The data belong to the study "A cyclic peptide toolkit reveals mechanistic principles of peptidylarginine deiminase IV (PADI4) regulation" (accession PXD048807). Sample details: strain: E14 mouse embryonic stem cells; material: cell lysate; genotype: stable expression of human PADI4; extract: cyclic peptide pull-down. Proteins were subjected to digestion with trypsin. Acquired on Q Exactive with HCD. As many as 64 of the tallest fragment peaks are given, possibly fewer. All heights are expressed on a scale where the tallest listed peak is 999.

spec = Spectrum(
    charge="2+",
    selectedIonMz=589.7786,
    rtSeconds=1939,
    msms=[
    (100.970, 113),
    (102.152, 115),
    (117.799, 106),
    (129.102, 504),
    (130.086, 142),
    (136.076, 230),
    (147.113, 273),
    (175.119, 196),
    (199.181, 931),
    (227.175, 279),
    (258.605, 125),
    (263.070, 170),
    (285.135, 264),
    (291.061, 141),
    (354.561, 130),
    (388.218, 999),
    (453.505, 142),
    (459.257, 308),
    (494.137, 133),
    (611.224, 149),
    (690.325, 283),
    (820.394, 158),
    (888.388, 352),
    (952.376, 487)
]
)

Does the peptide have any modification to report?
Yes, the peptide has oxidation on M4 and carbamidomethylation on C5.

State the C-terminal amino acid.
Lysine, K.

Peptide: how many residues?
Peptide length = 11 residues.

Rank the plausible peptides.
ILDM[+15.9949]C[+57.0215]AAPGSK
Match confidence: 0.99

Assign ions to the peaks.
  129.102 y1-H2O
  130.086 y1-NH3
  147.113 y1
  199.181 a2
  227.175 b2
  263.070 int(DM[+15.9949])
  388.218 y4
  459.257 y5
  494.137 int(DM[+15.9949]C[+57.0215]A)
  690.325 y7
  888.388 b8
  952.376 y9

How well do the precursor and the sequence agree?
Expected m/z 589.7808; deviation -3.8 ppm.

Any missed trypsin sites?
There are none.

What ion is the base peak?
m/z 388.218 is assigned as y4, that is, the last 4 residues (PGSK), charge 1+.

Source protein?
RNA cytosine C(5)-methyltransferase NSUN2 (Nsun2, Q1HFZ0), residues 180 to 190.